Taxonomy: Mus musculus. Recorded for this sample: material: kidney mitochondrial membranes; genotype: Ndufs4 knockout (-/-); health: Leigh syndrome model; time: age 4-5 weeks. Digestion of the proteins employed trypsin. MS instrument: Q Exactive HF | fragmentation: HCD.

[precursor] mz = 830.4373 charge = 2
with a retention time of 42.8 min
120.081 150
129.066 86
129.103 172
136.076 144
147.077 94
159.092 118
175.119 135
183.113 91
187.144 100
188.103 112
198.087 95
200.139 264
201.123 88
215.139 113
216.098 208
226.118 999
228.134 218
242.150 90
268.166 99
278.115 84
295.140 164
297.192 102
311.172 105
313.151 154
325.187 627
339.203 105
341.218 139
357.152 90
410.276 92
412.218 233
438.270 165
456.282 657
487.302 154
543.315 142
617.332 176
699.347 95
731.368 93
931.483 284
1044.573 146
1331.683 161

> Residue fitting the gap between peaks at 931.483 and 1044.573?
The gap comes to 113.090. The residue that fits is leucine or isoleucine (L/I), residue mass 113.084.

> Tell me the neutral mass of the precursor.
That works out to 1658.860 Da: (m/z − 1.00728) × 2.

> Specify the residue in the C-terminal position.
Arginine, R.

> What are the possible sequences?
{"NTLGTEITVEDQLAR": "90%"}

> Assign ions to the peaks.
175.119 → y1
487.302 → y4
731.368 → y6
931.483 → y8
1044.573 → y9
1331.683 → y12
216.098 → b2
198.087 → b2-H2O
311.172 → b3-H2O
188.103 → a2

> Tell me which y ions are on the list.
y1, y4, y6, y8, y9 and y12.

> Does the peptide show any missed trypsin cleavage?
The peptide contains none.

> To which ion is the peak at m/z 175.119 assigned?
Assignment for m/z 175.119: y1, i.e. the last residue (R), charge 1+.

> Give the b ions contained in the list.
b2.